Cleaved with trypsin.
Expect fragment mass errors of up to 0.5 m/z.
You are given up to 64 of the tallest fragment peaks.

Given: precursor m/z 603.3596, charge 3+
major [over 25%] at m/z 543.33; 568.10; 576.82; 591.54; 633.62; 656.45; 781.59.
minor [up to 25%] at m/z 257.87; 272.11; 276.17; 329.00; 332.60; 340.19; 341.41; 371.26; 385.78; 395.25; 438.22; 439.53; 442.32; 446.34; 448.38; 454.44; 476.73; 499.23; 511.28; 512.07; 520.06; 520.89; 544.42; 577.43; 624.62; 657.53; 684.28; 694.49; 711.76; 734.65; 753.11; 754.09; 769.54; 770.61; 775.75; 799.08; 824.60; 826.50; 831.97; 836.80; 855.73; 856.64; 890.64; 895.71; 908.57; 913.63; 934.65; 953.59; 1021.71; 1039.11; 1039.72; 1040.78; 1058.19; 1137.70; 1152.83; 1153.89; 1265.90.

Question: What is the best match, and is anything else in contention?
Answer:
  KVITPELNGSILPGITR (high, 99%)

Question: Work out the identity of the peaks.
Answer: 272.11 y5++, 276.17 y2, 341.41 b3, 371.26 y3-H2O, 442.32 b4, 446.34 y4, 476.73 b9++, 520.06 b10++, 543.33 y5, 544.42 y5 M+1, 568.10 b11-H2O++, 576.82 b11++, 624.62 b12-H2O++, 633.62 b12++, 656.45 y6, 657.53 y6 M+1, 684.28 y13++, 734.65 y14++, 769.54 y7, 770.61 y7 M+1, 781.59 b7, 831.97 y16-NH3++ or y16-H2O++, 913.63 y9, 1039.72 b10, 1040.78 b10 M+1, 1152.83 b11, 1153.89 b11 M+1, 1265.90 b12

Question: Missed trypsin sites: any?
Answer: Missed sites: 1, after K1.

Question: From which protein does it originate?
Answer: Probable branched-chain-amino-acid aminotransferase (ilvE, P63512), residues 245 to 261.

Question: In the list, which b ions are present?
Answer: b3, b4, b7, b9, b10, b11 and b12.

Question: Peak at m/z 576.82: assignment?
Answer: The ion b11++ accounts for m/z 576.82: the first 11 residues (KVITPELNGSI), charge 2+.